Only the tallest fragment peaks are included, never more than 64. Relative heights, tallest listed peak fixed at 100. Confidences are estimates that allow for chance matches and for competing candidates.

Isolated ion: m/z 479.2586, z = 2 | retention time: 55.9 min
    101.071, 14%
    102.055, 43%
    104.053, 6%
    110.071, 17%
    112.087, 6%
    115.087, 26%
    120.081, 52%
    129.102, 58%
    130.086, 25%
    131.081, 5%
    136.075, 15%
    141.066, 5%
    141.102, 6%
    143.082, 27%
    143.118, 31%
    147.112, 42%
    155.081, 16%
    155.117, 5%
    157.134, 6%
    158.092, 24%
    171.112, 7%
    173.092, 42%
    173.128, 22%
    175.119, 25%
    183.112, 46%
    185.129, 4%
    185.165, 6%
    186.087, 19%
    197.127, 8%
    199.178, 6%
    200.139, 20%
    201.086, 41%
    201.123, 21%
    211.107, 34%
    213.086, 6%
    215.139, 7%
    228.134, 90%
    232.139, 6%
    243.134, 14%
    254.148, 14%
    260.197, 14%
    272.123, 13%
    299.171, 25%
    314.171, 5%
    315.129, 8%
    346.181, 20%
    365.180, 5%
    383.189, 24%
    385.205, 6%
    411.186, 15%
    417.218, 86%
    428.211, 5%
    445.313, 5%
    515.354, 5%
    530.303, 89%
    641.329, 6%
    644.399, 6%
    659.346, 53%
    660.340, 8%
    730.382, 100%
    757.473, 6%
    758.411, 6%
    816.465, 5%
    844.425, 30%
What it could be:
  LNAELANGR, 0.50
  LNAEIANGR, 0.50
The I/L forms fit the peaks equally well.
Observed mass: 956.503 Da
Peaks accounted for (best match):
175.119  y1
232.139  y2
346.181  y3
417.218  y4
530.303  y5
659.346  y6
730.382  y7
844.425  y8
228.134  b2
299.171  b3
428.211  b4
158.092  y1-NH3
641.329  y6-H2O
211.107  b2-NH3
411.186  b4-NH3
200.139  a2
157.134  internal LA-CO
173.092  internal AE-CO
185.129  internal LA
186.087  internal NA
201.086  internal AE
215.139  internal EL-CO
243.134  internal EL
314.171  internal AEL
315.129  internal NAE
385.205  internal AELA
102.055  Imm-E
112.087  Imm-R-NH3

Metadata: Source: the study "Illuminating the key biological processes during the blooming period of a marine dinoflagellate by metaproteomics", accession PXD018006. Sample species: Prorocentrum donghaiense. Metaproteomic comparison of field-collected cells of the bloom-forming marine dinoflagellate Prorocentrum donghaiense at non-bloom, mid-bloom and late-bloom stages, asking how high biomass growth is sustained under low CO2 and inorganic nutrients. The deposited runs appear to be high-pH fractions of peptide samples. Recorded for this sample: material: cells (field phytoplankton); setting: coastal sea, dinoflagellate bloom area; extract: tryptic peptides, high-pH reversed-phase fraction. enzyme=trypsin. Spectra from Q Exactive HF, fragmentation method HCD.